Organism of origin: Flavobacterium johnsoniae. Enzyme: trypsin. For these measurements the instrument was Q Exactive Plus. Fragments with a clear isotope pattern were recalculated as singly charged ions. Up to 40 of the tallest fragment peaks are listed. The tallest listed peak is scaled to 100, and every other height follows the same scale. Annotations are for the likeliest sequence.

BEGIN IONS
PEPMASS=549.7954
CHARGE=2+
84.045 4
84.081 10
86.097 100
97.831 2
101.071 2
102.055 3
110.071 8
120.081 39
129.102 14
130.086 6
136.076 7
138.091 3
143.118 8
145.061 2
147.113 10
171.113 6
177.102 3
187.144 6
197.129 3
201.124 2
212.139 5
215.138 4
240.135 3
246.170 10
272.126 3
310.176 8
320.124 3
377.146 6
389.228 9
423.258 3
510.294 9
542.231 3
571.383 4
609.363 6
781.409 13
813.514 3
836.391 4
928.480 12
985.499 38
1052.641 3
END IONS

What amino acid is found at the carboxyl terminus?
K = lysine.

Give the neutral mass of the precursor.
The value is 1097.576 Da, the product of (m/z − 1.00728) and 2.

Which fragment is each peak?
immonium K-NH3 84.081
immonium L/I 86.097
immonium F 120.081
y1-H2O 129.102
y1-NH3 130.086
immonium Y 136.076
a2 143.118
y1 147.113
b2 171.113
internal-SL 201.124
internal-D(+57.02)V 272.126
y2 310.176
internal-FD(+57.02) 320.124
internal-GFD(+57.02) 377.146
y3 423.258
y4 510.294
y5 609.363
y6 781.409
y7 928.480
y8 985.499

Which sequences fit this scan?
IGFD(+57.02)VSLYK
Probability correct: 0.90

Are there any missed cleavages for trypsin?
Zero.

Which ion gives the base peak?
The signal at m/z 86.097 is annotated immonium L/I: the immonium ion of leucine or isoleucine.